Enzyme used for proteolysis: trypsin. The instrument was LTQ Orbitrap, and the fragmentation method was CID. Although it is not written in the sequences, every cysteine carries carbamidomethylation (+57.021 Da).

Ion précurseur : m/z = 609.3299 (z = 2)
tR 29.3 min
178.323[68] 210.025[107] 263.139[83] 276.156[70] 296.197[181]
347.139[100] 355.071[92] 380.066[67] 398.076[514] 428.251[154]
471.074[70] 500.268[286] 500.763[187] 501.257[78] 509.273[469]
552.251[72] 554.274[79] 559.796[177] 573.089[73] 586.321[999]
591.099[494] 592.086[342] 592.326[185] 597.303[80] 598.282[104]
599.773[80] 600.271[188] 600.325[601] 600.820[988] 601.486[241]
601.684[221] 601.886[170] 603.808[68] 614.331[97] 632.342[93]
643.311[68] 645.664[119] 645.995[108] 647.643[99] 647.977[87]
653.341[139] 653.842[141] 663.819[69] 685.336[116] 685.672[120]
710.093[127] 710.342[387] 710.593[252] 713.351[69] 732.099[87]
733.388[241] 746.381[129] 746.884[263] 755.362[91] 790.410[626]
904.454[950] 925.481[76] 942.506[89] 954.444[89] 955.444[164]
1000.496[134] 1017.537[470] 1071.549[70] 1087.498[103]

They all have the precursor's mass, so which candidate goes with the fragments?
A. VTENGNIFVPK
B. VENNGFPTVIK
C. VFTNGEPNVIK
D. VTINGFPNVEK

D (VTINGFPNVEK). Matched fragment ions of the b and y series: 4 for A, 2 for B, 2 for C and 12 for D.

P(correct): 0.99
Fragment ions:
276.156	y2
296.197	b3-18
428.251	b4
500.268	y9-18^2
500.763	y9-17^2
509.273	y9^2
559.796	y10^2
586.321	y5
600.325	precursor-18^2
600.820	precursor-17^2
614.331	b6-18
632.342	b6
733.388	y6
790.410	y7
904.454	y8
925.481	b9-17
942.506	b9
1017.537	y9
1071.549	b10